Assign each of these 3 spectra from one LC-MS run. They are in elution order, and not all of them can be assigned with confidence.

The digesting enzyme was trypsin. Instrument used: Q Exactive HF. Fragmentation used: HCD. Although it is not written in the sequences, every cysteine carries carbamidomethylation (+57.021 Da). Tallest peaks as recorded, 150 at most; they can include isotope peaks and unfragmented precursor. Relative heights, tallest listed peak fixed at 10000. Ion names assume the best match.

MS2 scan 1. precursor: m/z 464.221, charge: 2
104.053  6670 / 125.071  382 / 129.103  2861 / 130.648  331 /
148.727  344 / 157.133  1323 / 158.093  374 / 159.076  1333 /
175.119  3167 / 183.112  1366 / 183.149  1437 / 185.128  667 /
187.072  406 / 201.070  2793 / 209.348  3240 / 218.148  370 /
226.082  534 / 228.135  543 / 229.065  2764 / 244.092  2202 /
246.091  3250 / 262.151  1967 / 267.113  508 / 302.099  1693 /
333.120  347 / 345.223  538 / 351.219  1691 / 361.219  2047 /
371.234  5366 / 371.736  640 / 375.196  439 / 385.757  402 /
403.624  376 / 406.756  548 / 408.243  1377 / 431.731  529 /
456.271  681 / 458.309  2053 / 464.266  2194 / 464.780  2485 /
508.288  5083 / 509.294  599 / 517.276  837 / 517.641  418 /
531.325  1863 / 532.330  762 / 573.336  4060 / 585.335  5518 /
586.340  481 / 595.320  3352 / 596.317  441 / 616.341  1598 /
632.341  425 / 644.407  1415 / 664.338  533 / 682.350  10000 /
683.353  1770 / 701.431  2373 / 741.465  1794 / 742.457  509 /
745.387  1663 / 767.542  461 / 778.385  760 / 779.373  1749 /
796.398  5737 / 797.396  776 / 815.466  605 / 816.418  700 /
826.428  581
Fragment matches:
ion	m/z
M immonium	104.053
y1-NH3	158.093
y1	175.119
b2-NH3	229.065
b2	246.091
y2	262.151
b3	333.120
y3	361.219
y4	508.288
y4 13C	509.294
y5	595.320
y6-H2O	664.338
y6	682.350
y6 13C	683.353
y7-H2O	778.385
y7-NH3	779.373
y7	796.398
y7 13C	797.396
Best candidate: MNSSFVSR (confidence 0.99)
Modified residues: none
Theoretical neutral mass: 926.4280 Da
Protein: ECF transporter S component (BSQ49_02950, A0A3Q8C8X2)
Apparently also in the isolation window: LNKDLGLR, charge 2, m/z 464.78; its peaks: b2 228.135, y3 345.223, y4 458.309, y5 573.336, y6 701.431

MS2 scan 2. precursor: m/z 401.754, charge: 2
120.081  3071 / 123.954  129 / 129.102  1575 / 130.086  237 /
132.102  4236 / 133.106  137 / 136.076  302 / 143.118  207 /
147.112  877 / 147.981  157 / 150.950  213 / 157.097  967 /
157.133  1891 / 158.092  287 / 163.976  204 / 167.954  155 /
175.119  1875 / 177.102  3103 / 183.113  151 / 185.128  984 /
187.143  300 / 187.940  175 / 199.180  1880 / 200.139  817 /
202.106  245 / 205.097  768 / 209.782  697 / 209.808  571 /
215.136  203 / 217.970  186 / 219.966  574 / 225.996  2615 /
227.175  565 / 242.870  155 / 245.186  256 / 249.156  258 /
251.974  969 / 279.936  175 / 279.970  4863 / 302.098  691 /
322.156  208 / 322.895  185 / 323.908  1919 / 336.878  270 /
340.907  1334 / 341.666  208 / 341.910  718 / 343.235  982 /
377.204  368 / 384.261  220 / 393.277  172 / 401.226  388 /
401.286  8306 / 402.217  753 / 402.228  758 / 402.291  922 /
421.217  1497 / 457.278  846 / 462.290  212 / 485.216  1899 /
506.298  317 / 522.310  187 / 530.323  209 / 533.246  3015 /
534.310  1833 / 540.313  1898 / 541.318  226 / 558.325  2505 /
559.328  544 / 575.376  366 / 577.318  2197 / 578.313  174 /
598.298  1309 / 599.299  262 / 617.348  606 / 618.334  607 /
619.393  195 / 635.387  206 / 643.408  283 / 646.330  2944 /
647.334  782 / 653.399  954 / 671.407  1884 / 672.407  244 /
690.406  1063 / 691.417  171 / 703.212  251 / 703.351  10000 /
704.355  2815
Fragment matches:
ion	m/z
y1	132.102
y1 13C	133.106
y2-H2O	227.175
y2	245.186
b5	457.278
b6-H2O	540.313
b6-H2O 13C	541.318
b6	558.325
b6 13C	559.328
b7-H2O	653.399
b7	671.407
b7 13C	672.407
Best candidate: KSLGATII (confidence 0.45); KSLGATLI (confidence 0.45)
These differ only by I and L, which have the same mass.

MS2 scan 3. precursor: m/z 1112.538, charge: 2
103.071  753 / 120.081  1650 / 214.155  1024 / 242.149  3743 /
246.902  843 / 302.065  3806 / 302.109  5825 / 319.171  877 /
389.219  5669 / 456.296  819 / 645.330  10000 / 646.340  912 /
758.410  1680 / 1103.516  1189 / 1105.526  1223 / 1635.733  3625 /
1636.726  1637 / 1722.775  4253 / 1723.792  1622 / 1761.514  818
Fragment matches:
ion	m/z
F immonium	120.081
a2	214.155
b2	242.149
y3	319.171
b3	389.219
y6	645.330
y7	758.410
parent-H2O++	1103.516
y10	1105.526
y15	1635.733
y15 13C	1636.726
y16	1722.775
y16 13C	1723.792
Best candidate: QLFISPDNGFSMELPQTSGR (confidence 0.90)
Modified residues: none
Theoretical neutral mass: 2223.0630 Da
Protein: Dipeptidase (BSQ49_04725, A0A3S6QNJ3)